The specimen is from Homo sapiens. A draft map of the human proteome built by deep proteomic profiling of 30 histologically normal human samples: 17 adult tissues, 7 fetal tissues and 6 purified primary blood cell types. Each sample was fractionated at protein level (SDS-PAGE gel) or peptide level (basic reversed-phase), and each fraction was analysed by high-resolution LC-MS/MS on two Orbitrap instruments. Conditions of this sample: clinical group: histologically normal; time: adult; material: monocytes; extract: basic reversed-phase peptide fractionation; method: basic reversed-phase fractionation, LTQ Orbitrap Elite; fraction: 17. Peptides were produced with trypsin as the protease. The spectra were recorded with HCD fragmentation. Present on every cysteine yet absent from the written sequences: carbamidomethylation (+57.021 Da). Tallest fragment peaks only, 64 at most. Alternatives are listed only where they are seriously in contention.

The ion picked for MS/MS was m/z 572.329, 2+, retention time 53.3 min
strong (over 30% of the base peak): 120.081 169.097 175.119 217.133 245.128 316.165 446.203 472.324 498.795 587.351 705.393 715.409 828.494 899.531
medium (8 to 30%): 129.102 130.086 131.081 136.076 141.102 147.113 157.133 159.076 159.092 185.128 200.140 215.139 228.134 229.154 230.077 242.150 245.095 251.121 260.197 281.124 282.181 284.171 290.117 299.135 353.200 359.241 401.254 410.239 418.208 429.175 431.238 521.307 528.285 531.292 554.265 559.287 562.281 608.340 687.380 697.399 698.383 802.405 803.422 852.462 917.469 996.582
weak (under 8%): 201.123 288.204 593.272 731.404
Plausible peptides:
- FPAIQN[+0.9840]LALR, probability 99%
Mods: deamidation on N6 | Molecular formula: C53H86N14O14 | Calculated monoisotopic mass: 1142.6448 Da | Explained intensity: 56% | Protein match: Monocyte differentiation antigen CD14 (CD14, P08571) | Measured neutral mass: 1142.643 Da | Order not shown by the fragments: none
Assignments:
m/z 472.324: y4
m/z 899.531: y8
m/z 715.409: y6
m/z 587.351: y5
m/z 169.097: int. PA
m/z 828.494: y7
m/z 245.128: b2
m/z 498.795: y9^2
m/z 316.165: b3
m/z 120.081: Imm-F
m/z 217.133: a2
m/z 175.119: y1
m/z 157.133: int. AI-28
m/z 141.102: int. PA-28
m/z 996.582: y9
m/z 698.383: y6-17
m/z 282.181: int. PAI
m/z 359.241: y3
m/z 185.128: int. AI
m/z 410.239: int. PAIQ
m/z 242.150: int. IQ
m/z 288.204: y2
Probably mixed in: TGMFPSNFIK (2+), giving y1 147.113, b2 159.076, y2 260.197, b3 290.117, y4 521.307, y5 608.340, y6 705.393, y7 852.462